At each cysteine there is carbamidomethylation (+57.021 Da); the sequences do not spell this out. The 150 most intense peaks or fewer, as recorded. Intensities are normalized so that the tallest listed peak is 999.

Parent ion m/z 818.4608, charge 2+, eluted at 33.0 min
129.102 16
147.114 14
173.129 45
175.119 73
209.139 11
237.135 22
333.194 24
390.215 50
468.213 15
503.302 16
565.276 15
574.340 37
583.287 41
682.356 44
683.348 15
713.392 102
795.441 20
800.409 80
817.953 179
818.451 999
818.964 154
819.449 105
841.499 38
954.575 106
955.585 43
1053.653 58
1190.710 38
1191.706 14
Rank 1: TSGSIHVLKPAQLER
Chance of being right: 0.90
Theoretical neutral mass: 1634.9104 Da
Precursor mass error: -2.1 ppm
Intensity explained: 26%
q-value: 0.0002
Measured neutral mass: 1634.907 Da
Order not fixed by the main ion series: T1-I5, P10-E14
Assignments:
175.119,y1
209.139,HV-CO internal
237.135,HV internal
565.276,b6-H2O
583.287,b6
682.356,b7
713.392,y6
795.441,b8
841.499,y7
954.575,y8
955.585,y8 13C
1053.653,y9
1190.710,y10
1191.706,y10 13C

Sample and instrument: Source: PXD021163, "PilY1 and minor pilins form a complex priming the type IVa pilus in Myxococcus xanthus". The material is from Myxococcus xanthus DK 1622. Sample conditions: strain: DK1622 derivative. The peptides result from digestion with trypsin. The experiment used Q Exactive as its mass spectrometer.